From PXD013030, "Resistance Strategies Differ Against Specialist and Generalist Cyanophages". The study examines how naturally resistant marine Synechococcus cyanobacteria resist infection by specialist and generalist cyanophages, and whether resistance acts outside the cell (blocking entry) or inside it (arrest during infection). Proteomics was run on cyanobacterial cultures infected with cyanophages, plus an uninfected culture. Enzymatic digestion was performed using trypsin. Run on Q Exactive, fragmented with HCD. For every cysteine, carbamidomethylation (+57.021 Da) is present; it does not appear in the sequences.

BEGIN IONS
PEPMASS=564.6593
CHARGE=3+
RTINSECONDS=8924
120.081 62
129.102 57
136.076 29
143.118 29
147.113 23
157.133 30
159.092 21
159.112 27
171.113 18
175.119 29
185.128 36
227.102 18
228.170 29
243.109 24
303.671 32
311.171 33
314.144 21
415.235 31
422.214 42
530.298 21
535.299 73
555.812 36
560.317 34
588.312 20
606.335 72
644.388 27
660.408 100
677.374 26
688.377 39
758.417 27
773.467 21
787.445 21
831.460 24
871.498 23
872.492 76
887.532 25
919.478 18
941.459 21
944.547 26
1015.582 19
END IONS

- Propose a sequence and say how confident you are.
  {"HAAAAIAAQNIPVFAVK": 0.99}

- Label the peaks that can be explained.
  y6 660.408; b6 535.299; b7 606.335; F immonium 120.081; y1-H2O 129.102; b5 422.214; b14(2+) 688.377; internal-AI 185.128; b7(2+) 303.671; internal-PVFA 415.235; internal-AI-CO 157.133; y2-H2O 228.170; internal-AV-CO 143.118; y3(2+) 159.112; b8 677.374; y8 887.532; internal-QN 243.109; y1 147.113; internal-AQN 314.144; internal-AV 171.113; b10 919.478

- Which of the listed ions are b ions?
  b5, b6, b7, b8, b10 and b14.

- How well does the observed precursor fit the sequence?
  Calculated m/z 564.6579 implies an error of +2.5 ppm.